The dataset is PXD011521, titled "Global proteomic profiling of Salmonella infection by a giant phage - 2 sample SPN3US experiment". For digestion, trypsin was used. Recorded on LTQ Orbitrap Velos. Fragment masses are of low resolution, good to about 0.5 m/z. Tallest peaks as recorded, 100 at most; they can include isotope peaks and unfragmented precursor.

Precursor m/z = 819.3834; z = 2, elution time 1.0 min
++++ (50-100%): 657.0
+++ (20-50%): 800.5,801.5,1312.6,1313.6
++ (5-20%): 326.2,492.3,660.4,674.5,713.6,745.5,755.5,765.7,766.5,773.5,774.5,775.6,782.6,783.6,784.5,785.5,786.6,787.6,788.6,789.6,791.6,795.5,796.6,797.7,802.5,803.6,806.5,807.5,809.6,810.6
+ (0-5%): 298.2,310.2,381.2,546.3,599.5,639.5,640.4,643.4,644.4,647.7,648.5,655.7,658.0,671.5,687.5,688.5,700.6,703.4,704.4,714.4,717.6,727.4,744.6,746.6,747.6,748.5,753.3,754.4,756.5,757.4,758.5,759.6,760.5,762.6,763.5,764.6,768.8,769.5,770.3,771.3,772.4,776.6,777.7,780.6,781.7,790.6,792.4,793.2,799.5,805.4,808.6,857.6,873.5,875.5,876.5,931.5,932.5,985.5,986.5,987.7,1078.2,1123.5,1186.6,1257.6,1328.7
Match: [+26.0157]-DALPTEEEQFAAYK
Est. probability: 85%
PTMs: an acetaldehyde adduct on the N-terminus | Calculated monoisotopic mass: 1636.7621 Da | Error: -6.0 ppm | Backbone bonds with an ion: 7 of 13 | Precursor neutral mass: 1636.752 Da
Fragment assignments:
- 298.2: a3
- 310.2: y2
- 326.2: b3
- 381.2: y3
- 657.0: y11^2
- 713.6: y12^2
- 727.4: y6
- 985.5: y8
- 986.5: y8+i
- 1186.6: b10
- 1257.6: b11
- 1312.6: y11
- 1313.6: y11+i
- 1328.7: b12